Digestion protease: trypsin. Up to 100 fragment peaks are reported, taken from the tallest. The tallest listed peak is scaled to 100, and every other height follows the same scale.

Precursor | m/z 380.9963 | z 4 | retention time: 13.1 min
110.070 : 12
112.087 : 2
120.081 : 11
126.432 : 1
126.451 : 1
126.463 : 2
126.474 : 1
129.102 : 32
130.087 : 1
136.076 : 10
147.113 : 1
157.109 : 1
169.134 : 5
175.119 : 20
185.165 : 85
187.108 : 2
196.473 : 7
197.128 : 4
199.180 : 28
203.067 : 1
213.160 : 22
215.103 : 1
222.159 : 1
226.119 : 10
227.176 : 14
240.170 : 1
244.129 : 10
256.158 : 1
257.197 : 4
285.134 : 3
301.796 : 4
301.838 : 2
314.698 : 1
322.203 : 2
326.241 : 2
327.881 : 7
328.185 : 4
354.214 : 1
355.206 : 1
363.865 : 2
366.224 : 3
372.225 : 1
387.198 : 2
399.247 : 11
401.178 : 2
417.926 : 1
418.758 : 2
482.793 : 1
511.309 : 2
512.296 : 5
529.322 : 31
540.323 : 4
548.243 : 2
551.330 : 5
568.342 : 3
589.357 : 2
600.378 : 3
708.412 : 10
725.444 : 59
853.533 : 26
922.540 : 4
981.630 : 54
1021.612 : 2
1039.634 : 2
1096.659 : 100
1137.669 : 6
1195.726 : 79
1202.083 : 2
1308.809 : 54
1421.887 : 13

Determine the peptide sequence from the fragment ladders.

A neutral mass of 1519.956 Da follows from the precursor at m/z 380.9963 with charge 4+.

Reading from the C-terminal end, the y series starts at water plus a proton (19.018):
y1 175.119: +156.101 = R
y(n) 529.322: +354.203 = an unassigned stretch
y(n) 725.444: +196.122 = possibly P + V
y(n) 853.533: +128.089 = K
y(n) 981.630: +128.097 = K
y(n) 1096.659: +115.029 = D
y(n) 1195.726: +99.067 = V
y(n) 1308.809: +113.083 = L/I
y(n) 1421.887: +113.078 = L/I
From the final y ion to the full peptide (MH+): 99.08 = V

b-ion ladder, read starting at the N-terminus, from a single proton (1.007):
b2 213.160: +212.153 = possibly L/I + V
b3 326.241: +113.081 = L/I

These singly charged ions give only part of the sequence: VLLVDKK(196.122 Da)(354.203 Da)R. I and L are not distinguished.

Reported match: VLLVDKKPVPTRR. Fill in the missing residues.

PV weighs 196.121, for the gap of 196.122.
PTR weighs 354.202, for the gap of 354.203.
Its calculated mass is 1519.956 Da, and the precursor gives 1519.956.

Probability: 0.99
Ion assignments: 1096.659 y9 | 185.165 a2 | 1195.726 y10 | 725.444 y6 | 981.630 y8 | 1308.809 y11 | 529.322 y4 | 199.180 int LL-CO | 853.533 y7 | 213.160 b2 | 175.119 y1 | 227.176 int LL | 1421.887 y12 | 399.247 y10 3+ | 708.412 y6-NH3 | 244.129 int DK | 327.881 y8 3+ | 551.330 int PVPTR | 169.134 int PV-CO | 512.296 y4-NH3 | 328.185 int LVD | 257.197 int KK | 540.323 y9-NH3 2+ | 197.128 int PV | 366.224 y9 3+ | 589.357 y10-H2O 2+ | 326.241 b3 | 418.758 y7-NH3 2+ | 511.309 y4-H2O | 112.087 Imm-R-NH3 | 187.108 int VD-CO | 215.103 int VD | 314.698 y5 2+ | 372.225 int DKK | 157.109 y1-H2O | 355.206 int PTR | 256.158 y4-H2O 2+